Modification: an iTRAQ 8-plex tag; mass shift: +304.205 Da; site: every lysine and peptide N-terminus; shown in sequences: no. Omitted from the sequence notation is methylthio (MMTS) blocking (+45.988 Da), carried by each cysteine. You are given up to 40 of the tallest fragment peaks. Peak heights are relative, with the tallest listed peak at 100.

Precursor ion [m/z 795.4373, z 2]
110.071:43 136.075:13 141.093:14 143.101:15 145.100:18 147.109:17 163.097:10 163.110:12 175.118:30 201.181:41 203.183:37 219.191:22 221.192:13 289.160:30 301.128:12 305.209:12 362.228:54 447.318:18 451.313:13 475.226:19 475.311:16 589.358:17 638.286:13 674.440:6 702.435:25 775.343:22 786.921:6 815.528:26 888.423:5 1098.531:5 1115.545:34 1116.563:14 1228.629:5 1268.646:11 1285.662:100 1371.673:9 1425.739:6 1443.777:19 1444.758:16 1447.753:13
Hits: {"GLGGLLHYGENR": 0.99}
Chemical formula: C63[13C]7H112N21[15N]O20
Precursor mass error: -1.8 ppm
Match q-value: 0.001
Identified fragments: immonium H (110.071), immonium Y (136.075), y1 (175.118), y2 (289.160), int(HY) (301.128), tag ion (305.209), b1 (362.228), a2 (447.318), y4 (475.226), b2 (475.311), b4 (589.358), y5 (638.286), b5 (702.435), y6 (775.343), parent-NH3^2 (786.921), b6 (815.528), y7 (888.423), y10-NH3 (1098.531), y10 (1115.545), y11 (1228.629)

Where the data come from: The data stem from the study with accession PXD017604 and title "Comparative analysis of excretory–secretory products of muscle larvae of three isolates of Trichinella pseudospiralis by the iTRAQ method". Sample: Trichinella pseudospiralis. ES proteins digested enzymatically, labelled with iTRAQ (113/117 USA, 114/118 AUS, 115/119 RUS), pooled and fractionated; LC-MS/MS on Q Exactive. Sample conditions: material: excretory-secretory products of muscle larvae; time: muscle larva stage; isolates mixed: USA, Australia, Russia (2 channels each). Peptides were produced with trypsin as the protease. Note that the instrument was Q Exactive.